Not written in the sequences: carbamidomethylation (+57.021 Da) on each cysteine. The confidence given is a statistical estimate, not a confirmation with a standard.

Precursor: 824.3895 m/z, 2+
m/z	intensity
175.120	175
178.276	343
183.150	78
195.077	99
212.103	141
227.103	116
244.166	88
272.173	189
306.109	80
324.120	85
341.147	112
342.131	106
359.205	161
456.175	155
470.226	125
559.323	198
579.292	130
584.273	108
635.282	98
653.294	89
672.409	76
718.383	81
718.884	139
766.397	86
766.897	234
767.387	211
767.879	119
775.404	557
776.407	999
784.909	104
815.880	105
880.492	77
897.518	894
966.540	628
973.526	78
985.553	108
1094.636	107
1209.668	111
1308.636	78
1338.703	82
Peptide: NPEDKS(+79.97)PQLSLSPR
Confidence: 99%
Elemental formula: C66H111N20O27P
Calculated monoisotopic mass: 1646.7665 Da
Mass error: -1.3 ppm
Share of listed intensity explained: 62%
Bond coverage: 10 of 13
Measured neutral mass: 1646.764 Da
Interpreted peaks: {"175.120": "y1", "195.077": "b2-NH3", "212.103": "b2", "227.103": "internal-PE", "272.173": "y2", "324.120": "b3-NH3", "341.147": "b3", "342.131": "internal-PED", "359.205": "y3", "456.175": "b4", "470.226": "internal-PEDK", "559.323": "y5", "584.273": "b5", "653.294": "b6-H3PO4", "672.409": "y6", "718.383": "y13-H3PO4^2", "718.884": "y13-H3PO4^2 13C", "775.404": "precursor-H3PO4^2", "815.880": "precursor-NH3^2", "880.492": "y8-NH3", "897.518": "y8", "966.540": "y9-H3PO4", "1094.636": "y10-H3PO4", "1209.668": "y11-H3PO4", "1338.703": "y12-H3PO4"}

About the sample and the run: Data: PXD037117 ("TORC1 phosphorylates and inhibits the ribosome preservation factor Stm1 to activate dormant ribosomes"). Species listed for the study: Saccharomyces cerevisiae and Homo sapiens. Sample conditions: extract: phosphopeptides (Fe(III)-IMAC enrichment). The peptides were measured on Orbitrap Fusion Lumos.